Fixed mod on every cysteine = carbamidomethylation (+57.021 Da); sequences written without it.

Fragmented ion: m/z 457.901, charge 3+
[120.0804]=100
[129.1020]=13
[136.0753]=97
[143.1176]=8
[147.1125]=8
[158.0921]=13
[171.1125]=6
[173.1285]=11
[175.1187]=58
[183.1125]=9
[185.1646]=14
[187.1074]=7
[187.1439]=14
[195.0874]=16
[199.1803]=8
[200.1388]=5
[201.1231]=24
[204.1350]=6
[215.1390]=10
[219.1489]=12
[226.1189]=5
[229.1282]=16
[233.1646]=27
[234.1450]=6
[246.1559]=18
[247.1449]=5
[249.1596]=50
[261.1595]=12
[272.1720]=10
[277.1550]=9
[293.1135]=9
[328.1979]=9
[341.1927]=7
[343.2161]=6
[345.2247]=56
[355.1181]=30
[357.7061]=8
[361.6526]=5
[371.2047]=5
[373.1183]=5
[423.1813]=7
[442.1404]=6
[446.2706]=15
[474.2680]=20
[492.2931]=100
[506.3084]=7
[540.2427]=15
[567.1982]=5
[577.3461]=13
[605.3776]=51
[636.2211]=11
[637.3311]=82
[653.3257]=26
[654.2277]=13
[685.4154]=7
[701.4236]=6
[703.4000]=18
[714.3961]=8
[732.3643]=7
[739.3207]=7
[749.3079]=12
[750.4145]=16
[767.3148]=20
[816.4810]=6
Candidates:
  GHCPDSLLFVAR - 0.99
Formula: C60H94N18O17S | Calculated mass: 1370.6765 Da | Backbone bonds with an ion: 9 of 11 | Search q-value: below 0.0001 | Measured neutral mass: 1370.681 Da
Annotation:
| m/z | ion |
|---|---|
| 492.29 | y4 |
| 120.08 | immonium F |
| 175.12 | y1 |
| 345.22 | y3 |
| 605.38 | y5 |
| 355.12 | b3 |
| 233.16 | internal LF-CO |
| 201.12 | internal SL |
| 767.31 | b7 |
| 246.16 | y2 |
| 229.13 | y2-NH3 |
| 195.09 | b2 |
| 158.09 | y1-NH3 |
| 654.23 | b6 |
| 219.15 | internal FV-CO |
| 749.31 | b7-H2O |
| 261.16 | internal LF |
| 173.13 | internal SL-CO |
| 636.22 | b6-H2O |
| 183.11 | internal SL-H2O |
| 328.20 | y3-NH3 |
| 143.12 | internal VA-CO |
| 739.32 | a7 |
| 171.11 | internal VA |
| 373.12 | internal CPD |
| 247.14 | internal FV |
| 567.20 | b5 |

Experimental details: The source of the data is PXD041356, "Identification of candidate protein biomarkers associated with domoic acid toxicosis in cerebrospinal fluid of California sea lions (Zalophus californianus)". Sample species: Zalophus californianus. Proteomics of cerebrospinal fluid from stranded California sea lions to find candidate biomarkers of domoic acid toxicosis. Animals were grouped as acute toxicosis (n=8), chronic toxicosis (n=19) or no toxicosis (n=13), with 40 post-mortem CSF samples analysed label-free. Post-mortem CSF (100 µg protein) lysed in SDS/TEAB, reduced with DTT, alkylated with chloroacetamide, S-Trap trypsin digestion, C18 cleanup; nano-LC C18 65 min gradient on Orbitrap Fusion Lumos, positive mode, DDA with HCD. The sample: material: cerebrospinal fluid; setting: stranded animals in rehabilitation, collected post-mortem. The peptides result from digestion with trypsin. The spectra were recorded on Orbitrap Fusion Lumos.